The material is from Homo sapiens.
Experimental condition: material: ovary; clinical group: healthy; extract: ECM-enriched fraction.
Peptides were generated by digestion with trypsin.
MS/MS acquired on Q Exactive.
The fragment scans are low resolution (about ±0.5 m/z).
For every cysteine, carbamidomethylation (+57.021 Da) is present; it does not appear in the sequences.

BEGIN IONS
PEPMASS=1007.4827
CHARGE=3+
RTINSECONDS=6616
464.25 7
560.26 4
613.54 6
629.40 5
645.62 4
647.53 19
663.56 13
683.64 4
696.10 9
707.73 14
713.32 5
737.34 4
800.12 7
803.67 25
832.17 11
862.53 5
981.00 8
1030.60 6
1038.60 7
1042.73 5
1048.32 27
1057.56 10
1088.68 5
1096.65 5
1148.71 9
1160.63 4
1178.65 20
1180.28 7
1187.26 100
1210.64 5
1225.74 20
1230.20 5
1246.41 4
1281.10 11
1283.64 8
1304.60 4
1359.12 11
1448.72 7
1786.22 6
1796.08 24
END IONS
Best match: GLPGPPGAPGPQGFQGPPGEP[Oxidation]GEPGASGPMGPR
Probability correct: 30%
Next best: GLPGPPGAPGPQGFQGPPGEPGEP[Oxidation]GASGPMGPR 5%
Observed mass: 3019.426 Da
Peak annotations (first sequence):
1225.74 → y13
613.54 → y13++
803.67 → y17++
832.17 → y18++
1187.26 → y25++
647.53 → b8
1359.12 → b15
1796.08 → b20
1048.32 → b23++
1096.65 → b24++
1160.63 → b26++
1281.10 → b29++
683.64 → y7-H2O
1038.60 → y11-NH3
1178.65 → y25-H2O++
629.40 → b8-H2O